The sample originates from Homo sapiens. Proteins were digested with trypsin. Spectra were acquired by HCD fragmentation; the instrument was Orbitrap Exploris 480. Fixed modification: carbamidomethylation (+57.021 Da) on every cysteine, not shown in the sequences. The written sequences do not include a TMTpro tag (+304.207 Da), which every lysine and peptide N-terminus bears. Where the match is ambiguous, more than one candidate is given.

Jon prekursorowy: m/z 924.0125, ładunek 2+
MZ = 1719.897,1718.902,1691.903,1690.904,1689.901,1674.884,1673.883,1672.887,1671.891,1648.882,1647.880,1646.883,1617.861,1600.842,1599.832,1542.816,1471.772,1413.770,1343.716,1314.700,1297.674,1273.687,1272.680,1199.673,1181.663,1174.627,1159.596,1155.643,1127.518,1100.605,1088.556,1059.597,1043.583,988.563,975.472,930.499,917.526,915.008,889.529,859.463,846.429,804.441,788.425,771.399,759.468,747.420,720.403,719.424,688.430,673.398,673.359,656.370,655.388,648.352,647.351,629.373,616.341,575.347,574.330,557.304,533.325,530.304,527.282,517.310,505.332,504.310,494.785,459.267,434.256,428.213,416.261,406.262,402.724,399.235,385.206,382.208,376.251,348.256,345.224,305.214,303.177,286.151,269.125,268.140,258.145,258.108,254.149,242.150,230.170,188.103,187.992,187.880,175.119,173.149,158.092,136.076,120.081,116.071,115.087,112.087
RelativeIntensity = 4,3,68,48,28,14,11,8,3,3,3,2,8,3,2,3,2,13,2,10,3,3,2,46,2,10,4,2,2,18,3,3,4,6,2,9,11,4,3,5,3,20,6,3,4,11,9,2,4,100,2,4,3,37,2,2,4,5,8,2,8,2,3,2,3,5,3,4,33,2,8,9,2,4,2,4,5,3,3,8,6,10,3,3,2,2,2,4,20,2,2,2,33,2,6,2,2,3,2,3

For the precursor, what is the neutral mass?
Result 1846.010 Da; calc: (m/z − 1.00728) × 2.

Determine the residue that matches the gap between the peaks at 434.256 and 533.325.
They sit 99.069 apart, and that matches valine (V) (residue mass 99.068).

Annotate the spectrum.
673.40 y6; 1199.67 y12; 648.35 b3; 175.12 y1; 434.26 b1; 804.44 b5; 1100.61 y11; 1413.77 y14; 747.42 b4; 917.53 b6; 1174.63 b9; 286.15 y2-NH3; 1314.70 y13; 930.50 y9; 406.26 a1; 305.21 whole tag; 533.33 b2; 574.33 y5; 416.26 y3; 788.43 y7; 158.09 y1-NH3; 303.18 y2; 988.56 b7; 859.46 y8; 242.15 int(LQ); 1043.58 y10; 399.24 y3-NH3; 656.37 y6-NH3; 915.01 p-H2O(2+); 112.09 imm R-NH3; 1059.60 b8; 655.39 y6-H2O; 1273.69 b10; 771.40 y7-NH3; 889.53 a6; 505.33 a2; 1297.67 y13-NH3; 1181.66 y12-H2O; 258.11 int(AAD); 557.30 y5-NH3; 517.31 y4; 719.42 a4; 258.15 int(VGT); 385.21 int(DVGL)

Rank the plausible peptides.
EVDVGLAADVGTLQR, probability 99%

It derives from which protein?
Delta(3,5)-Delta(2,4)-dienoyl-CoA isomerase, mitochondrial (ECH1, Q13011), residues 197 to 211.

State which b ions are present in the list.
b1, b2, b3, b4, b5, b6, b7, b8, b9 and b10.

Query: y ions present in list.
y1, y2, y3, y4, y5, y6, y7, y8, y9, y10, y11, y12, y13 and y14.